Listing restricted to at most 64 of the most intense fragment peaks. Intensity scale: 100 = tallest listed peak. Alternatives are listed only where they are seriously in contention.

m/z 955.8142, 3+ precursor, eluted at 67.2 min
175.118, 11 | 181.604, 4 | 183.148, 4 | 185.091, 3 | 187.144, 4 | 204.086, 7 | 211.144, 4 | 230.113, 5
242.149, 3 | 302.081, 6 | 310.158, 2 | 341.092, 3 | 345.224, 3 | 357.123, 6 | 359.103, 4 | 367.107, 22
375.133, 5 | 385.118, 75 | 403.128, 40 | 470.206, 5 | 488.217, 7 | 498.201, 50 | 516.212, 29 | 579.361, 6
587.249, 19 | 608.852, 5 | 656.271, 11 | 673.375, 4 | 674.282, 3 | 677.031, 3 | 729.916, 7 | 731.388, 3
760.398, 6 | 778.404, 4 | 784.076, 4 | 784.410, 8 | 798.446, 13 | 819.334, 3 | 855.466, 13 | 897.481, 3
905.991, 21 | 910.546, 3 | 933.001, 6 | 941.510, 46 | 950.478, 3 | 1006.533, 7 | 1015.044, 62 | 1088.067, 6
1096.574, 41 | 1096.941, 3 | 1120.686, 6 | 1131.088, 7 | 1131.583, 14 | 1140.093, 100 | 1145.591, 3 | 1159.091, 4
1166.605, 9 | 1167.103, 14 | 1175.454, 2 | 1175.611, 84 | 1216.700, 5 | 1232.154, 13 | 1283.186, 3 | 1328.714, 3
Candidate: C(+39.99)GTTLASYFATNHLESTLTLAREAVR
Match confidence: 0.70
Other contenders: something else [0.30]
Identified fragments: {"y1": 175.12, "b3": 302.08, "y3": 345.22, "a4": 375.13, "b4-H2O": 385.12, "b4": 403.13, "a5": 488.22, "b5-H2O": 498.20, "b5": 516.21, "b6": 587.25, "y11++": 608.85, "b7-H2O": 656.27, "y12++": 673.38, "b7": 674.28, "y13++": 729.92, "y14++": 798.45, "b8-H2O": 819.33, "y15++": 855.47, "y16-NH3++": 897.48, "y16++": 905.99, "y17-NH3++": 933.00, "y17++": 941.51, "y18-NH3++": 1006.53, "y18++": 1015.04, "y19-NH3++": 1088.07, "y19++": 1096.57, "y20-H2O++": 1131.09, "y20-NH3++": 1131.58, "y20++": 1140.09, "y21-H2O++": 1166.61, "y21-NH3++": 1167.10, "y21++": 1175.61, "y11": 1216.70, "y22++": 1232.15, "y12-NH3": 1328.71}

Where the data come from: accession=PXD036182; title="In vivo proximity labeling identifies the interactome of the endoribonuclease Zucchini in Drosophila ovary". The origin of the sample is Drosophila melanogaster. Sample conditions: material: ovary; genotype: transgenic Zucchini-TurboID; treatment: bait: Zucchini-TurboID; extract: streptavidin-enriched biotinylated peptides. Protein cleavage by trypsin. Mass spectrometer: Orbitrap Eclipse. Fragmentation method: HCD.